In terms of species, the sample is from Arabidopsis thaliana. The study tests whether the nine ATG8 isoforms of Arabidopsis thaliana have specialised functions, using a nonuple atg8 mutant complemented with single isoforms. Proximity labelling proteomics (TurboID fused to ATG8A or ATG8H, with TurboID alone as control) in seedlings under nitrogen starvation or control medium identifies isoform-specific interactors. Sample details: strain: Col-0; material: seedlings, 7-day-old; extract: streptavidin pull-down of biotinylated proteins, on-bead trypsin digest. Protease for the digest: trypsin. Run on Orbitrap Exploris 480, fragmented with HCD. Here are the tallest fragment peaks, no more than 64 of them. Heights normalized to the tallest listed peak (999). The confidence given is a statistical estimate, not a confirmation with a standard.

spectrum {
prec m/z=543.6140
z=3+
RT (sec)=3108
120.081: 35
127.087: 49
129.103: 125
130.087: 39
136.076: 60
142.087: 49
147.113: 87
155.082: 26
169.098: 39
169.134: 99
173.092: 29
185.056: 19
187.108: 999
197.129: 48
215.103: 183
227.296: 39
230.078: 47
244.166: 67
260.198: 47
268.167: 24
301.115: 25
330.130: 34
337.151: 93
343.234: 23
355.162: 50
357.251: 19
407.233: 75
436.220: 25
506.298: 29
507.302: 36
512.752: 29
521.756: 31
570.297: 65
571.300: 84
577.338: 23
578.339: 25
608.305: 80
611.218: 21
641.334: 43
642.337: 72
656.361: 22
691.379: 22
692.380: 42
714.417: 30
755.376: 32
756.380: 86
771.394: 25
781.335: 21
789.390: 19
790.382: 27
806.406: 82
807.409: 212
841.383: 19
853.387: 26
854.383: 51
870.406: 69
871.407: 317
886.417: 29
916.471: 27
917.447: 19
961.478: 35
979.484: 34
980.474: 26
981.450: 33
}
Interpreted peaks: {"y1-H2O": 129.103, "y1-NH3": 130.087, "Imm-Y": 136.076, "y1": 147.113, "a2": 155.082, "b4-H2O": 337.151, "b4": 355.162, "b5-H2O": 436.220, "y5": 608.305, "y9-H2O": 961.478, "y9": 979.484}
Candidate peptides:
- (pyro)-EAATVPVAATQPSYNK: 0.40
Precursor neutral mass: 1627.820 Da